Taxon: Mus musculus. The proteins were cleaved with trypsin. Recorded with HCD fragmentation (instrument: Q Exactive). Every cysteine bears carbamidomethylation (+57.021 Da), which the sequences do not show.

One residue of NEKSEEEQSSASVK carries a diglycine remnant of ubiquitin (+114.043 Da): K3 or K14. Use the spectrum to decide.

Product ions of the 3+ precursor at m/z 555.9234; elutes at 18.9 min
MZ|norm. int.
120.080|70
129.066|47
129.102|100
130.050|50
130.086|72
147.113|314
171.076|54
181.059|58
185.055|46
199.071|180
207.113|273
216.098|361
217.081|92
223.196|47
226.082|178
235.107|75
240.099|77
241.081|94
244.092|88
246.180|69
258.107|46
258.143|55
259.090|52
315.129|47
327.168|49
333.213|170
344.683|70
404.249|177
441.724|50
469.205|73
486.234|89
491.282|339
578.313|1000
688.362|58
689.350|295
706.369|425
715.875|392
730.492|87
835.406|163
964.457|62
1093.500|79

K3 bears the modification, and the peptide is NEK(+114.04)SEEEQSSASVK. The ions y5 at 491.282, y6 at 578.313 and y7 at 706.369 fit K3 and not K14.

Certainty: confident, 99%
Matched peaks:
ion	m/z
y1	147.113
y2	246.180
y3	333.213
y4	404.249
y5	491.282
y6	578.313
y7	706.369
y8	835.406
y9	964.457
y10	1093.500
b2	244.092
b3	486.234
y1-H2O	129.102
y1-NH3	130.086
y7-H2O	688.362
y7-NH3	689.350
y7-H2O 2+	344.683
b2-H2O	226.082
b3-NH3	469.205
b3-NH3 2+	235.107
a2	216.098
internal SE-H2O	199.071
internal SE	217.081
internal EQ-H2O	240.099
internal EE-H2O	241.081
internal EQ	258.107
internal ASV	258.143
internal EE	259.090